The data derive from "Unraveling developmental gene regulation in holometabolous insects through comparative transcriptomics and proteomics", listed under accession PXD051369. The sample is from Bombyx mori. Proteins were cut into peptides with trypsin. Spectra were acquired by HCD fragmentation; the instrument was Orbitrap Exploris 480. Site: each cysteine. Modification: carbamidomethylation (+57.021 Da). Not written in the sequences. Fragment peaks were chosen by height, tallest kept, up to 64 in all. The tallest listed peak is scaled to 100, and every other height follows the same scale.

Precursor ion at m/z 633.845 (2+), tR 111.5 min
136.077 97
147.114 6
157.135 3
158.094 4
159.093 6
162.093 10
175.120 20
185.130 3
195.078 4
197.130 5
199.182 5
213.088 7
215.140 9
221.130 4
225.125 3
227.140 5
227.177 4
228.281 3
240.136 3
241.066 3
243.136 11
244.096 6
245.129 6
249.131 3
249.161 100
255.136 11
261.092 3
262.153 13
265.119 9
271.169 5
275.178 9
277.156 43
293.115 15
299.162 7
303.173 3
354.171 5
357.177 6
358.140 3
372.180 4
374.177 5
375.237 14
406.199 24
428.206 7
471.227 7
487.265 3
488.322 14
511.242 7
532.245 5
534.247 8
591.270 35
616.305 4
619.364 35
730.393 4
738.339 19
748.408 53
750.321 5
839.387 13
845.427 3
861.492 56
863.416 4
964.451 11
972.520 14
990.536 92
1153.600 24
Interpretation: LYELEMLLSR
Match probability: 99%
Lower-ranked matches: -
PTMs: none | Chemical formula: C57H95N13O17S | Calculated monoisotopic mass: 1265.6690 Da | Cleavages seen: 9 of 9 | Source protein: 3-hydroxyisobutyryl-CoA hydrolase, mitochondrial (A0A8R2QV38) | Taxon: Bombyx mori | Neutral mass: 1265.675 Da | Residues the ladder does not order: none
Peak identities:
175.120 y1
262.153 y2
375.237 y3
488.322 y4
619.364 y5
748.408 y6
861.492 y7
990.536 y8
1153.600 y9
277.156 b2
406.199 b3
158.094 y1-NH3
245.129 y2-NH3
730.393 y6-H2O
972.520 y8-H2O
249.161 a2
199.182 internal-LL-CO
215.140 internal-EL-CO
225.125 internal-EL-H2O
227.177 internal-LL
243.136 internal-EL
261.092 internal-EM
265.119 internal-YE-CO
293.115 internal-YE
354.171 internal-ELE-H2O
372.180 internal-ELE
374.177 internal-LEM
487.265 internal-LEML
136.077 imm. Y